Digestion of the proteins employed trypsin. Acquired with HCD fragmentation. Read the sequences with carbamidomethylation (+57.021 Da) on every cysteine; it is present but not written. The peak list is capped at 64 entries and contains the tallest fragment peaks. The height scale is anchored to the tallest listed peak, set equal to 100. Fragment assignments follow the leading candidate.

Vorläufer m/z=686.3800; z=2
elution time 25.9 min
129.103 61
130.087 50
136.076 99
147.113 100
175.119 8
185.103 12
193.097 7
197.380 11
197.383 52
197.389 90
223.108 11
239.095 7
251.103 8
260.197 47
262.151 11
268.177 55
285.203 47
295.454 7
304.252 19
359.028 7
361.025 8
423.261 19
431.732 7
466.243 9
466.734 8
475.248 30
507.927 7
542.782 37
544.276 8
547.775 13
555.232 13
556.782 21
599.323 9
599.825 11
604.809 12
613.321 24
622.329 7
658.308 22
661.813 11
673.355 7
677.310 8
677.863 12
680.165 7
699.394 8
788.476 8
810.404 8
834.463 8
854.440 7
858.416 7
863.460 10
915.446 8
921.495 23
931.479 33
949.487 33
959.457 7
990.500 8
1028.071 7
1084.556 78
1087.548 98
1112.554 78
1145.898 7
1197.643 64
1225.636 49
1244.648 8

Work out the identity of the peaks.
147.113,y_1
260.197,y_2
423.261,y_3
673.355,y_5
990.500,y_8
1087.548,y_9
544.276,y_9^2+
622.329,y_10^2+
285.203,b_2
699.394,b_6
431.732,b_7^2+
949.487,b_8
475.248,b_8^2+
1112.554,b_9
556.782,b_9^2+
1225.636,b_10
613.321,b_10^2+
129.103,y_1-H2O
130.087,y_1-NH3
268.177,b_2-NH3
931.479,b_8-H2O
466.243,b_8-H2O^2+
466.734,b_8-NH3^2+
547.775,b_9-H2O^2+
604.809,b_10-NH3^2+
921.495,a_8
1084.556,a_9
1197.643,a_10
677.863,p-NH3^2+
223.108,internal YS-CO
251.103,internal YS
136.076,immonium Y

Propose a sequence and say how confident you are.
KRPPGYYSYLK (99%)

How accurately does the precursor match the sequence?
Calculation gives m/z 686.3746, hence an error of +7.8 ppm.

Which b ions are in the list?
b2, b6, b7, b8, b9 and b10.

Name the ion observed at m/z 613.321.
What appears at m/z 613.321 is b_10^2+, namely the first 10 residues (KRPPGYYSYL), charge 2+.